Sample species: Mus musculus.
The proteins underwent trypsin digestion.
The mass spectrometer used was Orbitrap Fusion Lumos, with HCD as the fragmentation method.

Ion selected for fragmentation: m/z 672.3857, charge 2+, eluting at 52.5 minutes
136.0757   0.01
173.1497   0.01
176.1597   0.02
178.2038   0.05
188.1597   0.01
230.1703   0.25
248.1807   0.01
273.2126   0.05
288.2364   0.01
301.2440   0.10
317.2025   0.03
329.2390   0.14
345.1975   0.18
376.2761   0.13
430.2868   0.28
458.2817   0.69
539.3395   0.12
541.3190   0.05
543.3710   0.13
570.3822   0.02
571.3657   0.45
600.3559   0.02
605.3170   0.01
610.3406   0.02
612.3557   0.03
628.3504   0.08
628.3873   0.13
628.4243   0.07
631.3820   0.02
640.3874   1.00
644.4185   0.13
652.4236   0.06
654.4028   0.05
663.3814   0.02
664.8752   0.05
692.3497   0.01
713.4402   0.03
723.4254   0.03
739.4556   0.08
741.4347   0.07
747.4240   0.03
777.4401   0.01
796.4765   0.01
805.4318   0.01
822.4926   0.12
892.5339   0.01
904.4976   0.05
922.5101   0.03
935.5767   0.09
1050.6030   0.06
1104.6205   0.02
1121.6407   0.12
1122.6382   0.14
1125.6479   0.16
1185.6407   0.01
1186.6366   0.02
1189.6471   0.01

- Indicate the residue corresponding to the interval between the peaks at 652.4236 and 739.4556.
  The interval measures 87.0320 and matches serine (S), residue mass 87.0320.

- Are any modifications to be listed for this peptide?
  Yes. Present: a TMT 6/10/11-plex tag on the N-terminus, oxidation on M3 and a TMT 6/10/11-plex tag on K7.

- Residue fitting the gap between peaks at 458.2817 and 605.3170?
  Measured gap 147.0353 versus residue mass 147.0354: a match to methionine (M) with oxidation.

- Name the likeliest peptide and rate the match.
    [TMT6plex]-DIM[Oxidation]SIYK[TMT6plex]: very strong

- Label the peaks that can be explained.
  136.08 = Y immonium, 230.17 = tag ion, 317.20 = a1, 345.20 = b1, 376.28 = y1, 430.29 = a2, 458.28 = b2, 539.34 = y2, 541.32 = b3-CH4SO, 605.32 = b3, 628.35 = b4-CH4SO, 640.39 = prec-CH4SO 2+, 652.42 = y3, 663.38 = prec-H2O 2+, 692.35 = b4, 739.46 = y4, 741.43 = b5-CH4SO, 777.44 = a5, 805.43 = b5, 822.49 = y5-CH4SO, 904.50 = b6-CH4SO, 935.58 = y6-CH4SO